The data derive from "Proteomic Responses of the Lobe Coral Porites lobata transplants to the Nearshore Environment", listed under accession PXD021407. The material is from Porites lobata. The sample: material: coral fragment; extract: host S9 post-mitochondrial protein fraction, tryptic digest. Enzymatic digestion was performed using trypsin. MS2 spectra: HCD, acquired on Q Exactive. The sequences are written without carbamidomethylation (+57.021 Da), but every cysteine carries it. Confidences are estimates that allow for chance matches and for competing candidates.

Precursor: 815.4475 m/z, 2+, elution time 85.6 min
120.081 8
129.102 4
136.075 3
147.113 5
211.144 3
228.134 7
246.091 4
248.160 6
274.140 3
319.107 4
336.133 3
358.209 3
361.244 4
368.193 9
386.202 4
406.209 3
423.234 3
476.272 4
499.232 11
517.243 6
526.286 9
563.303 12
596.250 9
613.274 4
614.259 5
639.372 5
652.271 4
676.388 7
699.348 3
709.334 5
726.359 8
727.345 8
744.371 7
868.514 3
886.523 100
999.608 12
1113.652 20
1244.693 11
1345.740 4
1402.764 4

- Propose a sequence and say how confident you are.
  GGLGTMNIPLLSDITK
Reliability: 0.99

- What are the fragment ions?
  y1-H2O 129.102, y1 147.113, internal-IP 211.144, b3 228.134, internal-MN 246.091, y2 248.160, a5 358.209, y3 361.244, b5-H2O 368.193, b5 386.202, y4 476.272, b6-H2O 499.232, b6 517.243, internal-PLLSD 526.286, y5 563.303, b7-H2O 613.274, b7-NH3 614.259, internal-PLLSDI 639.372, y6 676.388, b8-H2O 726.359, b8-NH3 727.345, b8 744.371, y8-H2O 868.514, y8 886.523, y9 999.608, y10 1113.652, y11 1244.693, y12 1345.740, y13 1402.764

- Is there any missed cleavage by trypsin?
  Zero.

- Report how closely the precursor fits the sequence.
  The calculated m/z comes out at 815.4476, for an error of -0.2 ppm.

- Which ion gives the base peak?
  That peak, m/z 886.523, is y8: the last 8 residues (PLLSDITK), charge 1+.

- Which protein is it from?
  Phosphoinositide phospholipase C (PLOB_00037742, A0ABN8P9Y7), residues 916 to 931.